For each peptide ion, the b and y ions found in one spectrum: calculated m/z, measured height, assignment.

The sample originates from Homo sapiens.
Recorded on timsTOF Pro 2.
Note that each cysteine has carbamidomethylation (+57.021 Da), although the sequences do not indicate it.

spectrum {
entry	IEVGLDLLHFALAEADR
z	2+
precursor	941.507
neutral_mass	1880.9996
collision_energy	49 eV
# | m/z | rel. int. [%] | Ion
1 | 342.2024 | 77 | b3
2 | 361.1830 | 44 | y3
3 | 399.2238 | 82 | b4
4 | 627.3348 | 35 | b6
5 | 674.3468 | 100 | y6
6 | 740.4189 | 43 | b7
7 | 853.5029 | 49 | b8
8 | 1029.5112 | 51 | y9
9 | 1142.5953 | 41 | y10
}

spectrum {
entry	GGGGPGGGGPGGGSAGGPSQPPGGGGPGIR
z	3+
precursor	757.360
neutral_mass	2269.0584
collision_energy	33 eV
# | m/z | rel. int. [%] | Ion
1 | 326.1459 | 15 | b5
2 | 383.1674 | 19 | b6
3 | 384.2116 | 25 | y9 2+
4 | 432.7379 | 100 | y10 2+
5 | 440.1888 | 30 | b7
6 | 497.2103 | 16 | b8
7 | 499.2987 | 20 | y5
8 | 554.2318 | 48 | b9
9 | 588.8096 | 45 | y13 2+
10 | 613.3416 | 12 | y7
11 | 617.3204 | 21 | y14 2+
12 | 645.8311 | 33 | y15 2+
13 | 651.2845 | 16 | b10
14 | 670.3631 | 22 | y8
15 | 708.3060 | 19 | b11
16 | 765.3275 | 14 | b12
17 | 767.4159 | 63 | y9
18 | 781.8871 | 28 | y19 2+
19 | 810.3979 | 20 | y20 2+
20 | 822.3489 | 2 | b13
21 | 858.9243 | 24 | y21 2+
22 | 864.4686 | 66 | y10
23 | 887.4350 | 17 | y22 2+
24 | 909.3809 | 19 | b14
25 | 915.9457 | 18 | y23 2+
26 | 944.4564 | 14 | y24 2+
27 | 980.4180 | 13 | b15
28 | 992.5272 | 9 | y11
29 | 1037.4396 | 34 | b16
30 | 1094.4609 | 40 | b17
31 | 1176.6119 | 10 | y13
32 | 1278.5458 | 23 | b19
33 | 1406.6044 | 15 | b20
}

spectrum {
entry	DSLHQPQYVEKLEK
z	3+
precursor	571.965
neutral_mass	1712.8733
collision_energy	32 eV
# | m/z | rel. int. [%] | Ion
1 | 339.6639 | 86 | b6 2+
2 | 403.6932 | 92 | b7 2+
3 | 453.2092 | 100 | b4
4 | 454.7580 | 95 | y7 2+
5 | 485.2249 | 71 | b8 2+
6 | 517.3344 | 61 | y4
7 | 567.3137 | 66 | y9 2+
8 | 581.2678 | 54 | b5
9 | 599.2804 | 7 | b10 2+
10 | 646.3770 | 20 | y5
11 | 663.3279 | 34 | b11 2+
12 | 678.3206 | 48 | b6
13 | 699.8724 | 55 | y11 2+
14 | 745.4454 | 54 | y6
15 | 756.4145 | 23 | y12 2+
16 | 784.3912 | 58 | b13 2+
17 | 806.3792 | 49 | b7
18 | 908.5088 | 45 | y7
19 | 969.4424 | 41 | b8
20 | 1068.5109 | 36 | b9
21 | 1133.6201 | 33 | y9
}

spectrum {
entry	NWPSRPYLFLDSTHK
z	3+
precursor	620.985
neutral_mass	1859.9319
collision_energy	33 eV
# | m/z | rel. int. [%] | Ion
1 | 301.1295 | 37 | b2
2 | 385.2194 | 25 | y3
3 | 424.2191 | 22 | y7 2+
4 | 472.2514 | 39 | y4
5 | 562.2928 | 27 | y9 2+
6 | 587.2784 | 28 | y5
7 | 688.8697 | 45 | y11 2+
8 | 700.3624 | 31 | y6
9 | 732.3857 | 34 | y12 2+
10 | 780.9121 | 100 | y13 2+
11 | 847.4308 | 35 | y7
12 | 901.4315 | 28 | b7
13 | 1014.5156 | 45 | b8
}

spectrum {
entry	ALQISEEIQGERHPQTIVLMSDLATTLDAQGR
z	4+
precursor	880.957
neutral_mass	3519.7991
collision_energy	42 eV
# | m/z | rel. int. [%] | Ion
1 | 431.2249 | 47 | y8 2+
2 | 431.2361 | 49 | y4
3 | 546.2631 | 57 | y5
4 | 659.3471 | 100 | y6
5 | 760.3948 | 84 | y7
6 | 861.4424 | 48 | y8
7 | 932.4796 | 84 | y9
8 | 967.0066 | 62 | y18 2+
9 | 1012.5309 | 31 | b9
10 | 1137.5991 | 37 | b20 2+
11 | 1160.5906 | 54 | y11
12 | 1238.6287 | 68 | b22 2+
13 | 1330.6892 | 72 | b24 2+
}

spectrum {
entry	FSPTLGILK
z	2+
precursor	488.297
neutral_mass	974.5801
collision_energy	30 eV
# | m/z | rel. int. [%] | Ion
1 | 260.1969 | 65 | y2
2 | 373.2809 | 73 | y3
3 | 430.3024 | 100 | y4
4 | 543.3865 | 77 | y5
5 | 644.4341 | 48 | y6
6 | 741.4869 | 84 | y7
7 | 828.5189 | 49 | y8
}

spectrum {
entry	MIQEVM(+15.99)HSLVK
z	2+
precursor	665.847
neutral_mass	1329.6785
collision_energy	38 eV
# | m/z | rel. int. [%] | Ion
1 | 245.1318 | 79 | b2
2 | 502.2330 | 73 | b4
3 | 601.3014 | 100 | b5
4 | 730.3916 | 56 | y6
5 | 748.3368 | 73 | b6
6 | 829.4600 | 77 | y7
7 | 958.5026 | 43 | y8
8 | 972.4277 | 21 | b8
9 | 1085.5118 | 56 | b9
10 | 1086.5612 | 53 | y9
11 | 1184.5802 | 54 | b10
12 | 1199.6453 | 43 | y10
}

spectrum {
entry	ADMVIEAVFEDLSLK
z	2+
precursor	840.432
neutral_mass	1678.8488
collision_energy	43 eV
# | m/z | rel. int. [%] | Ion
1 | 318.1118 | 71 | b3
2 | 417.1802 | 88 | b4
3 | 530.2643 | 80 | b5
4 | 575.3399 | 54 | y5
5 | 659.3069 | 80 | b6
6 | 730.3440 | 72 | b7
7 | 829.4124 | 82 | b8
8 | 851.4509 | 56 | y7
9 | 950.5193 | 61 | y8
10 | 1021.5565 | 100 | y9
11 | 1150.5990 | 57 | y10
12 | 1263.6831 | 46 | y11
}

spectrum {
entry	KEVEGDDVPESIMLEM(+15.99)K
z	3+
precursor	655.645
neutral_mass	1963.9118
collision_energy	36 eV
# | m/z | rel. int. [%] | Ion
1 | 294.1482 | 24 | y2
2 | 334.1613 | 36 | y5 2+
3 | 423.1908 | 74 | y3
4 | 486.2558 | 34 | b4
5 | 536.2748 | 33 | y4
6 | 543.2773 | 49 | b5
7 | 547.2670 | 46 | y9 2+
8 | 593.2672 | 35 | b11 2+
9 | 596.8013 | 55 | y10 2+
10 | 658.3043 | 34 | b6
11 | 667.3154 | 64 | y5
12 | 773.3312 | 100 | b7
13 | 780.3994 | 29 | y6
14 | 836.3928 | 12 | b15 2+
15 | 854.3944 | 20 | y15 2+
16 | 867.4315 | 46 | y7
17 | 872.3996 | 87 | b8
18 | 996.4741 | 34 | y8
19 | 1093.5269 | 35 | y9
20 | 1098.4950 | 15 | b10
21 | 1185.5270 | 40 | b11
22 | 1298.6111 | 33 | b12
}

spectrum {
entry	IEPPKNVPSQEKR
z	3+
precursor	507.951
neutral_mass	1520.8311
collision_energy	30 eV
# | m/z | rel. int. [%] | Ion
1 | 372.7036 | 80 | y6 2+
2 | 438.2529 | 54 | b8 2+
3 | 543.3067 | 46 | y9 2+
4 | 591.8331 | 47 | y10 2+
5 | 640.3595 | 75 | y11 2+
6 | 647.3471 | 23 | y5
7 | 704.8808 | 37 | y12 2+
8 | 744.3999 | 100 | y6
9 | 843.4683 | 6 | y7
10 | 957.5112 | 17 | y8
11 | 1085.6062 | 16 | y9
}

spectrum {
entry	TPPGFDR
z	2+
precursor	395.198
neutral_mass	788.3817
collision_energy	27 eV
# | m/z | rel. int. [%] | Ion
1 | 290.1459 | 21 | y2
2 | 437.2143 | 38 | y3
3 | 494.2358 | 54 | y4
4 | 591.2885 | 100 | y5
5 | 688.3413 | 30 | y6
}

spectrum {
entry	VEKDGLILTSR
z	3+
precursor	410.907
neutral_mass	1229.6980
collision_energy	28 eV
# | m/z | rel. int. [%] | Ion
1 | 357.2133 | 60 | b3
2 | 363.1987 | 89 | y3
3 | 472.2402 | 63 | b4
4 | 476.2827 | 100 | y4
5 | 485.2844 | 44 | b9 2+
6 | 529.2617 | 48 | b5
7 | 589.3668 | 71 | y5
8 | 642.3457 | 33 | b6
9 | 702.4509 | 41 | y6
10 | 755.4298 | 50 | b7
11 | 759.4723 | 64 | y7
12 | 874.4993 | 51 | y8
}

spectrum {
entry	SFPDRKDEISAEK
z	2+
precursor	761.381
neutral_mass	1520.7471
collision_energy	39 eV
# | m/z | rel. int. [%] | Ion
1 | 603.2885 | 72 | b5
2 | 731.3835 | 72 | b6
3 | 846.4105 | 100 | b7
4 | 1075.5742 | 91 | y9
5 | 1088.5371 | 42 | b9
6 | 1175.5691 | 51 | b10
7 | 1287.6539 | 55 | y11
8 | 1375.6488 | 25 | b12
}